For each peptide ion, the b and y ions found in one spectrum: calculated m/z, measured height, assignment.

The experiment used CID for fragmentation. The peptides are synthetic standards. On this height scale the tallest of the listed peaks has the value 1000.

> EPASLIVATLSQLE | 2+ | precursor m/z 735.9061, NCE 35
227.10;32 = b2+
261.14;272 = y2+
298.14;35 = b3+
385.17;77 = b4+
389.20;120 = y3+
476.24;166 = y4+
498.26;96 = b5+
589.32;417 = y5+
611.34;552 = b6+
690.37;1000 = y6+
710.41;829 = b7+
761.40;579 = y7+
781.45;452 = b8+
860.47;382 = y8+
882.49;325 = b9+
973.56;168 = y9+
995.58;175 = b10+
1082.61;214 = b11+
1086.64;44 = y10+
1173.67;43 = y11+
1210.67;466 = b12+
1244.71;38 = y12+
1323.75;199 = b13+

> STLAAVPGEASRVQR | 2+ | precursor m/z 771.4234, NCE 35
302.17;22 = b3+
303.18;25 = y2+
373.21;70 = b4+
402.25;64 = y3+
423.23;7 = y7++
444.25;160 = b5+
451.74;4 = y8++
500.27;404 = y9++
543.31;78 = b6+
549.80;142 = y10++
558.35;16 = y4+
585.32;93 = y11++
620.84;124 = y12++
640.37;13 = b7+
645.38;27 = y5+
677.38;143 = y13++
697.39;33 = b8+
716.42;307 = y6+
727.91;62 = y14++
826.43;60 = b9+
845.46;25 = y7+
897.47;9 = b10+
902.48;38 = y8+
984.50;42 = b11+
999.53;1000 = y9+
1098.60;100 = y10+
1140.60;69 = b12+
1169.64;67 = y11+
1239.67;47 = b13+
1240.68;37 = y12+
1353.76;3 = y13+
1367.73;268 = b14+

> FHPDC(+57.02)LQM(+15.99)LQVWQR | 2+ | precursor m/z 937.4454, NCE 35
285.13;92 = b2+
303.18;19 = y2+
382.19;3 = b3+
489.26;122 = y3+
497.21;23 = b4+
523.22;1 = b8++
552.78;3 = y8++
579.76;2 = b9++
588.33;96 = y4+
609.33;4 = y9++
657.24;14 = b5+
689.34;16 = y10++
693.32;136 = b11++
716.38;83 = y5+
770.33;29 = b6+
795.38;1000 = y12++
829.47;72 = y6+
850.39;8 = b13++
863.91;55 = y13++
898.39;39 = b7+
976.50;54 = y7+
1045.42;29 = b8+
1104.56;55 = y8+
1158.51;34 = b9+
1217.65;27 = y9+
1286.57;37 = b10+
1377.68;59 = y10+
1385.63;81 = b11+
1492.70;12 = y11+
1571.71;25 = b12+
1589.76;399 = y12+
1699.77;16 = b13+

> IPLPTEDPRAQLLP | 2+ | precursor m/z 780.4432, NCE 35
211.14;1 = b2+
229.15;12 = y2+
324.23;46 = b3+
342.24;16 = y3+
421.28;8 = b4+
455.26;9 = y8++
470.30;12 = y4+
510.28;33 = b9++
522.33;28 = b5+
541.33;11 = y5+
570.31;17 = y10++
609.83;96 = b11++
618.83;166 = y11++
651.37;71 = b6+
666.37;358 = b12++
675.37;138 = y12++
697.44;85 = y6+
722.91;1000 = b13++
723.90;242 = y13++
766.40;758 = b7+
794.49;797 = y7+
863.45;19 = b8+
909.52;37 = y8+
1019.55;83 = b9+
1038.56;20 = y9+
1090.59;8 = b10+
1139.61;25 = y10+
1218.65;8 = b11+
1236.66;303 = y11+
1331.73;53 = b12+
1349.74;41 = y12+
1444.82;27 = b13+

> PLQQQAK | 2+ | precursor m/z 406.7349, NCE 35
147.11;85 = y1+
211.14;238 = b2+
218.15;94 = y2+
339.20;211 = b3+
346.21;144 = y3+
467.26;89 = b4+
474.27;258 = y4+
595.32;70 = b5+
602.33;1000 = y5+
666.36;247 = b6+
715.41;248 = y6+

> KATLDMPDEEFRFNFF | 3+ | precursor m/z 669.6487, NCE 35
200.14;1 = b2+
301.19;1 = b3+
313.15;35 = y2+
330.67;1 = b6++
414.27;3 = b4+
427.20;5 = y3+
436.71;3 = b8++
439.22;2 = y6++
501.23;17 = b9++
503.74;5 = y7++
529.30;11 = b5+
565.76;74 = b10++
568.26;5 = y8++
574.27;23 = y4+
625.78;7 = y9++
639.29;29 = b11++
660.34;35 = b6+
674.30;1 = y10++
717.34;229 = b12++
730.37;19 = y5+
739.82;2 = y11++
757.39;1 = b7+
790.87;64 = b13++
847.90;336 = b14++
853.88;1 = y13++
872.42;12 = b8+
877.44;28 = y6+
921.43;1000 = b15++
939.92;1 = y15++
1001.46;9 = b9+
1006.48;8 = y7+
1130.50;11 = b10+
1135.52;1 = y8+
1250.55;1 = y9+
1277.57;1 = b11+
1347.60;1 = y10+

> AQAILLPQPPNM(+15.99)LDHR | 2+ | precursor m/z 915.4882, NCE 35
271.14;11 = b3+
312.18;41 = y2+
384.22;37 = b4+
427.20;10 = y3+
497.31;81 = b5+
498.24;23 = y8++
540.29;9 = y4+
562.27;1 = y9++
610.39;175 = b6+
610.80;175 = y10++
667.34;40 = y11++
687.32;5 = y5+
707.45;24 = b7+
723.88;25 = y12++
780.42;23 = y13++
801.37;11 = y6+
815.94;46 = y14++
828.43;2 = b15++
835.50;99 = b8+
879.97;11 = y15++
898.42;43 = y7+
932.56;11 = b9+
995.47;357 = y8+
1029.61;3 = b10+
1123.53;49 = y9+
1143.65;5 = b11+
1220.58;1000 = y10+
1290.69;6 = b12+
1333.67;111 = y11+
1403.77;9 = b13+
1446.75;43 = y12+
1518.80;20 = b14+
1559.84;2 = y13+
1630.87;1 = y14+
1655.86;25 = b15+
1758.93;1 = y15+

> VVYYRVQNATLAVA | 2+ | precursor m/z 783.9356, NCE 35
260.16;7 = y3+
362.21;2 = b3+
373.24;5 = y4+
474.29;10 = y5+
525.27;6 = b4+
545.33;8 = y6+
547.29;8 = b9++
597.82;16 = b10++
603.34;4 = y11++
654.36;118 = b11++
659.37;16 = y7+
681.37;138 = b5+
684.87;24 = y12++
689.88;1000 = b12++
739.41;971 = b13++
886.50;5 = y9+
908.50;30 = b7+
1022.54;17 = b8+
1042.60;7 = y10+
1093.58;31 = b9+
1194.63;25 = b10+
1205.66;3 = y11+
1307.71;32 = b11+
1368.73;1 = y12+
1378.75;25 = b12+

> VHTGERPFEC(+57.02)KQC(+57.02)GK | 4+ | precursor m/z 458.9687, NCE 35
147.11;10 = y1+
204.13;18 = y2+
207.44;1 = y5+++
227.45;5 = b6+++
237.13;423 = b2+
246.62;20 = y4++
259.80;2 = b7+++
310.66;17 = y5++
338.18;54 = b3+
340.68;35 = b6++
351.84;2 = b9+++
364.16;68 = y3+
385.18;12 = y9+++
390.68;646 = y6++
405.19;8 = b10+++
437.21;55 = y10+++
447.88;44 = b11+++
462.74;10 = b8++
492.22;101 = y4+
499.23;187 = y12+++
524.25;8 = b5+
527.26;318 = b9++
528.73;30 = y8++
532.91;1000 = y13+++
562.92;136 = b14+++
577.26;109 = y9++
578.60;151 = y14+++
607.27;42 = b10++
620.32;21 = y5+
655.31;14 = y10++
671.32;27 = b11++
680.35;4 = b6+
719.83;3 = y11++
748.34;24 = y12++
780.35;8 = y6+
815.37;2 = b13++
867.40;1 = y14++
909.39;1 = y7+
924.47;2 = b8+
1213.54;1 = b10+

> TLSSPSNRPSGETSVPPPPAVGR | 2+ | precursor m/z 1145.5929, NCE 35
389.20;10 = b4+
499.30;62 = y5+
539.31;22 = y11++
573.29;46 = b6+
596.35;102 = y6+
607.29;57 = b12++
632.34;19 = y13++
657.82;44 = b13++
687.33;62 = b7+
693.40;126 = y7+
701.33;53 = b14++
724.38;14 = y15++
790.46;1000 = y8+
799.39;17 = b16++
802.43;21 = y16++
843.43;149 = b8+
847.92;44 = b17++
859.45;43 = y17++
889.53;131 = y9+
896.45;30 = b18++
940.48;46 = b9+
951.50;225 = y19++
976.56;91 = y10+
980.49;103 = b20++
995.01;91 = y20++
1027.52;41 = b10+
1038.53;697 = y21++
1058.54;24 = b22++
1077.61;319 = y11+
1084.54;107 = b11+
1095.07;28 = y22++
1206.65;49 = y12+
1213.58;171 = b12+
1263.67;66 = y13+
1314.63;70 = b13+
1350.70;50 = y14+
1401.66;82 = b14+
1447.75;464 = y15+
1500.73;552 = b15+
1597.78;30 = b16+
1603.86;5 = y16+
1694.83;19 = b17+
1791.89;6 = b18+
1804.93;5 = y18+
1959.98;13 = b20+

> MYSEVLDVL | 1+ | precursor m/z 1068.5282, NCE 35
346.20;2 = y3+
382.14;2 = b3+
459.28;4 = y4+
511.19;5 = b4+
558.35;16 = y5+
610.25;58 = b5+
687.39;13 = y6+
723.34;69 = b6+
774.42;54 = y7+
838.37;225 = b7+
937.43;1000 = b8+
937.49;1000 = y8+

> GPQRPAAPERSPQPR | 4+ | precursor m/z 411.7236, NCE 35
155.08;58 = b2+
175.12;2 = y1+
200.62;1 = y3++
220.12;56 = b4++
247.48;1 = y6+++
249.15;1 = y4++
268.65;49 = b5++
272.17;21 = y2+
283.14;14 = b3+
290.49;27 = y7+++
292.66;8 = y5++
304.17;75 = b6++
322.84;896 = y8+++
339.69;826 = b7++
354.19;8 = b10+++
370.20;1 = y10+++
370.71;48 = y6++
383.20;21 = b11+++
388.21;24 = b8++
400.23;20 = y3+
415.55;1 = b12+++
435.23;71 = y7++
439.24;72 = b4+
454.58;467 = y12+++
458.24;8 = b13+++
483.76;1000 = y8++
490.59;2 = b14+++
519.28;198 = y9++
529.62;38 = y14+++
530.79;5 = b10++
554.80;99 = y10++
574.30;3 = b11++
584.32;6 = y5+
603.32;135 = y11++
607.33;26 = b6+
622.83;3 = b12++
678.37;168 = b7+
681.37;2 = y12++
686.86;2 = b13++